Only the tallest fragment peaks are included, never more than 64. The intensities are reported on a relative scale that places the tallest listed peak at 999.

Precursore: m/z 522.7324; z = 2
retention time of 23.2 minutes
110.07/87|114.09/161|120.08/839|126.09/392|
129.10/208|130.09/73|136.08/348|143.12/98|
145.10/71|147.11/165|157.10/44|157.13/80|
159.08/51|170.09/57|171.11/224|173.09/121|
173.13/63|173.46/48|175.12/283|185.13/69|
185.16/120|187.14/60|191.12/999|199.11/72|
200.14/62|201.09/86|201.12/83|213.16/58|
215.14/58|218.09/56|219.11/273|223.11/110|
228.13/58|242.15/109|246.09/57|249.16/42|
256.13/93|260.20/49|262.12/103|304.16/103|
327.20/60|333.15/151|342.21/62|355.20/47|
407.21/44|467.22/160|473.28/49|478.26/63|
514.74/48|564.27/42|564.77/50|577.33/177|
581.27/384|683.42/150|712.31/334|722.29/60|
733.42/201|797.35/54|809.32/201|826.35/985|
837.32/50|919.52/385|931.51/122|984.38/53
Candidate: AFNMNYER (prob. 0.99)
Molecular formula: C45H65N13O14S | Theoretical neutral mass: 1043.4495 Da | Precursor error: +0.7 ppm | Bonds covered: 6 of 7 | Observed mass: 1043.450 Da | Stretches of unproven order: A1-F2
Explained peaks: 120.08 Imm-F | 136.08 Imm-Y | 175.12 y1 | 191.12 a2 | 218.09 int NM-CO | 219.11 b2 | 246.09 int NM | 262.12 int FN | 304.16 y2 | 333.15 b3 | 467.22 y3 | 581.27 y4 | 712.31 y5 | 809.32 y6-NH3 | 826.35 y6

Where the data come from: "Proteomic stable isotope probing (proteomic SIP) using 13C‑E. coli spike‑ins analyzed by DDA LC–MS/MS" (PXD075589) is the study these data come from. Proteolysis: trypsin. The spectra come from Orbitrap Fusion, and fragmentation was by HCD.